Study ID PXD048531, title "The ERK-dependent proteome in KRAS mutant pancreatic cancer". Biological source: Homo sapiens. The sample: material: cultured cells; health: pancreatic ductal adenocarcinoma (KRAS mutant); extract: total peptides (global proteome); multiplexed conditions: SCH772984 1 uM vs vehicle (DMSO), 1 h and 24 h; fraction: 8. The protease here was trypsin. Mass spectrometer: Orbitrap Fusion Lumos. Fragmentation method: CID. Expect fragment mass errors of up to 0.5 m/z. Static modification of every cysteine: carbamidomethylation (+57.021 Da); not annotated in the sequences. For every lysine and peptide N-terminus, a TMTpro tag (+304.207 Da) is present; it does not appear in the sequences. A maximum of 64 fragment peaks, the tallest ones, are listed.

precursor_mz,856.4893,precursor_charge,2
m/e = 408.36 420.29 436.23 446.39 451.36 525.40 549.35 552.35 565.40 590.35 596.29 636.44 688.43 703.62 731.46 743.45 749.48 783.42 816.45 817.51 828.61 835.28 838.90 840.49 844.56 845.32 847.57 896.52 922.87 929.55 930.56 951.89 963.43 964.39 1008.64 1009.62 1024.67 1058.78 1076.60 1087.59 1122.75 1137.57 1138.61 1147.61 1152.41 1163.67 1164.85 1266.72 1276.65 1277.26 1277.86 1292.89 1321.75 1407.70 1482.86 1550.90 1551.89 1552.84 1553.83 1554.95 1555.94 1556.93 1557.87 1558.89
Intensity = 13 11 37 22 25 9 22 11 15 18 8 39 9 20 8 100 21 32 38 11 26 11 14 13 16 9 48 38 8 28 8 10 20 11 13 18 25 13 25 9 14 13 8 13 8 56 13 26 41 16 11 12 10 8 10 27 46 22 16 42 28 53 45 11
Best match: MISLFQIESLAR
Confidence: 0.99
Formula: C71[13C]7H131N17[15N]2O21S; Precursor mass error: -1.3 ppm; Explained intensity: 39%; Cleavages seen: 8 of 11; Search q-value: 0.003; From protein: Cytoskeleton-associated protein 5 (CKAP5, Q14008); Location: 1621-1632; Taxon: Homo sapiens; Peptide ends: one end was not made by the enzyme; Stretches of unproven order: S9-R12
Assigned peaks: {"a1": 408.36, "b1": 436.23, "y4": 446.39, "b2": 549.35, "b3": 636.44, "y6": 688.43, "b4-18": 731.46, "b4": 749.48, "y7": 816.45, "y7 isotope": 817.51, "precursor-18^2": 847.57, "b5": 896.52, "y8": 963.43, "y8 isotope": 964.39, "b6": 1024.67, "y9": 1076.60, "b7": 1137.57, "b7 isotope": 1138.61, "y10": 1163.67, "y10 isotope": 1164.85, "b8": 1266.72, "y11": 1276.65}